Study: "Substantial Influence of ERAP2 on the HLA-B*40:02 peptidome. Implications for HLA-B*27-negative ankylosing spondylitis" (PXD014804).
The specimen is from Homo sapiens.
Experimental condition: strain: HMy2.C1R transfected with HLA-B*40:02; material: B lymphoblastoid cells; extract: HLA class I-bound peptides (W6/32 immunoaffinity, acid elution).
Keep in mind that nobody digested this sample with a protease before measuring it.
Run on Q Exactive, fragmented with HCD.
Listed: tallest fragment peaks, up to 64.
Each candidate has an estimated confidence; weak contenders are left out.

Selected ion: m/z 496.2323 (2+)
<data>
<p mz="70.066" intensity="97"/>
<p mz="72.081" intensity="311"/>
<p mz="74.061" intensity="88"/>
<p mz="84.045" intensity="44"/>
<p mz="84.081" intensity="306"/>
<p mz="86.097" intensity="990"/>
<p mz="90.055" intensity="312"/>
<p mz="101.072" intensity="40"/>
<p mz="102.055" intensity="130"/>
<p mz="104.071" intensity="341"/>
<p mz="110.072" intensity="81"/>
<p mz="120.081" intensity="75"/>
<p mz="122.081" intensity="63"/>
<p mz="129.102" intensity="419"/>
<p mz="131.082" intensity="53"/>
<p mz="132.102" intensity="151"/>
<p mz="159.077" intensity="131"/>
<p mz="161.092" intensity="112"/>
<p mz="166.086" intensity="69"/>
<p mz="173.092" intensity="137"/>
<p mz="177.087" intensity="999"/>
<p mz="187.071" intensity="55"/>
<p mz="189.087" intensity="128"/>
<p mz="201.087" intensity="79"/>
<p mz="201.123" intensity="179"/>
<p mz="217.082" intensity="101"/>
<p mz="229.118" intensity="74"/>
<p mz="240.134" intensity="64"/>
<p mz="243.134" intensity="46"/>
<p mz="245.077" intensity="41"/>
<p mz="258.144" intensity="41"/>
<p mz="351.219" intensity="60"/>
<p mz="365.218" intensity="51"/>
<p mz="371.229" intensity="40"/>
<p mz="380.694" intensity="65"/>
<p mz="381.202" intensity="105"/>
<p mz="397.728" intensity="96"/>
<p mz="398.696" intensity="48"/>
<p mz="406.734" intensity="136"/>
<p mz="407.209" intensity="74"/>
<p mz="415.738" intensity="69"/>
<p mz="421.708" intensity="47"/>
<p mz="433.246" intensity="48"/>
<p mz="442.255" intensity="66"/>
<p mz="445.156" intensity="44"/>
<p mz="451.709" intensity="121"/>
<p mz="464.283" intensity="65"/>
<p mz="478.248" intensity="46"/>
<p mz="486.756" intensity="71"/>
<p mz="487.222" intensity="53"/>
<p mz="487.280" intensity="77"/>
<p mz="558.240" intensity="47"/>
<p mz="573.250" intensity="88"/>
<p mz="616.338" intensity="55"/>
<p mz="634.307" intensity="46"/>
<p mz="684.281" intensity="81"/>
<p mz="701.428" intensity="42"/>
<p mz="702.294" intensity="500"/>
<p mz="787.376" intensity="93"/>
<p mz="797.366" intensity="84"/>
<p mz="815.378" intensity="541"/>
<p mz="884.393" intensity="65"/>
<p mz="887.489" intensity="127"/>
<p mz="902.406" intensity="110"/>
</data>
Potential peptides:
1. KEAEDELSA (0.99)
PTMs: none
Chemical formula: C40H66N10O19
Mass error: -0.5 ppm
Intensity explained: 59%
Bond coverage: 5 of 8
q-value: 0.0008
Precursor neutral mass: 990.450 Da
Ions assigned:
ion	m/z
y1 +A	90.055
y2 +S	177.087
b2 +KE	258.144
b5 +AED	573.250
b6 +E	702.294
b7 +L	815.378
b8 +S	902.406
b8++	451.709
y2-H2O	159.077
b2-H2O	240.134
b6-H2O	684.281
b7-H2O	797.366
b8-H2O	884.393
parent-H2O++	487.222
int(EA-CO)	173.092
int(EA)	201.087
int(LS)	201.123
int(ED-CO)	217.082
int(EL)	243.134
int(ED)	245.077
int(EAED)	445.156
imm E-H2O	84.045
imm K-NH3	84.081
imm L/I	86.097
imm E	102.055